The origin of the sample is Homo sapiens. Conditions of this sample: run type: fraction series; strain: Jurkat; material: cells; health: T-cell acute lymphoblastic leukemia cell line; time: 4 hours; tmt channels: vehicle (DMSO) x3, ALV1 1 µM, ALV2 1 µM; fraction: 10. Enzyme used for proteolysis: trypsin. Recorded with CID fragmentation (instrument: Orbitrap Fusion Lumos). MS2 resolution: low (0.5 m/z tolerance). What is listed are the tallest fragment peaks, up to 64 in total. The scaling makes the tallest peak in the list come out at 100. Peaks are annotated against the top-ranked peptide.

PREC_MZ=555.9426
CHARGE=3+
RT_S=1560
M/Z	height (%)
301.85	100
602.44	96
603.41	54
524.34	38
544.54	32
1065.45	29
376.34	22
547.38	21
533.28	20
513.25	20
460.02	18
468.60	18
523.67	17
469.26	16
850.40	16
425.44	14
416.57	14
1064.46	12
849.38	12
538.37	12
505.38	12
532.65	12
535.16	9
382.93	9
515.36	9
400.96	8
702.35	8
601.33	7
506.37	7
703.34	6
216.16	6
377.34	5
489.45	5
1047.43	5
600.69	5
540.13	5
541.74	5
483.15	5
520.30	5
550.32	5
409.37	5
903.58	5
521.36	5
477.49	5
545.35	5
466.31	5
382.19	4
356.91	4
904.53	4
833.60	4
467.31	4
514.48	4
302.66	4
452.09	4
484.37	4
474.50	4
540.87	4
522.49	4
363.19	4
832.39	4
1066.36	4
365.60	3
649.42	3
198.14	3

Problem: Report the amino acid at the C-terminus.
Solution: Lysine [K].

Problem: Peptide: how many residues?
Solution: Number of residues: 13.

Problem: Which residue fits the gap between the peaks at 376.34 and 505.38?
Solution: Observed difference: 129.04. Matching residue: glutamate (E). Residue mass: 129.04.

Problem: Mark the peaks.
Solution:
m/z 376.34: y_1 +K(+229.16)
m/z 505.38: y_2 +E
m/z 602.44: y_3 +P
m/z 409.37: y_5^2 +SQ
m/z 601.33: b_6
m/z 702.35: b_7 +T
m/z 849.38: b_8 +F
m/z 425.44: b_8^2
m/z 468.60: b_9^2 +S
m/z 1064.46: b_10 +Q
m/z 832.39: b_8-17
m/z 460.02: b_9-18^2
m/z 1047.43: b_10-17
m/z 377.34: y_1 M+1

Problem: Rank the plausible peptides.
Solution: TPC(+57.02)NAGTFSQPEK(+229.16)
Confidence: high
Not ruled out: none close